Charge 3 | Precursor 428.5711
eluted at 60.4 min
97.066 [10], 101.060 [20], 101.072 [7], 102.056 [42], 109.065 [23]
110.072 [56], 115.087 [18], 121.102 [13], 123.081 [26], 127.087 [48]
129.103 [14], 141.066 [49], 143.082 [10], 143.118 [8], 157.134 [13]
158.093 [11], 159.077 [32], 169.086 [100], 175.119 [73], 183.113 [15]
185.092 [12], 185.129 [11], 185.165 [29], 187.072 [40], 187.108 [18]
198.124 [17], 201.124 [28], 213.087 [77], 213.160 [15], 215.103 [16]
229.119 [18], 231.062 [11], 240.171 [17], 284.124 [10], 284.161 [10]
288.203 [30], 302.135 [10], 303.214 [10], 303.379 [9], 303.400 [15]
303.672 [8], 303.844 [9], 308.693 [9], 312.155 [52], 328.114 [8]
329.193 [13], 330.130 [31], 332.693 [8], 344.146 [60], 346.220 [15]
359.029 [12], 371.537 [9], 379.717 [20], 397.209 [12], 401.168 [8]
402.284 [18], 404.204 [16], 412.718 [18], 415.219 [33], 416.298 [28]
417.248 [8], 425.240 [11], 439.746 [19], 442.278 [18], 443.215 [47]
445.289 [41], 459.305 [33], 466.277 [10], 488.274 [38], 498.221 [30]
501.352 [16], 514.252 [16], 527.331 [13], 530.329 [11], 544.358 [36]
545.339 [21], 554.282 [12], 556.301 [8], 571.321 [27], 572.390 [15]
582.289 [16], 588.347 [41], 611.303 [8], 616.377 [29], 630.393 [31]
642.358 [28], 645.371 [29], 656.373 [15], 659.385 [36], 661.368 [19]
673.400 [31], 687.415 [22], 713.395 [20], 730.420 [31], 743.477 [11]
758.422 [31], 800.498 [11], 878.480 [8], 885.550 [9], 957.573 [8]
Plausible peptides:
#1 ADPDVIEVVK(+43.01)R - fairly high
Modified residues: carbamylation on K10; Matched intensity: 19%; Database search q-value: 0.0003; Observed mass: 1282.691 Da
Fragment annotation: {"y1": 175.12, "immonium E": 102.06, "y3": 445.29, "b2": 187.07, "y4": 544.36, "a2": 159.08, "y5": 673.40, "b5": 498.22, "y5-NH3": 656.37, "y2": 346.22, "y4-NH3": 527.33, "y2-NH3": 329.19, "y1-NH3": 158.09, "b3": 284.12, "y7": 885.55, "b6": 611.30}

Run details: Sample: Methanococcus maripaludis. Conditions of this sample: strain: JJ (DSM 2067); genome: CP026606; material: cells; medium: McSe medium. Protein cleavage by trypsin. Spectra from Q Exactive, fragmentation method HCD.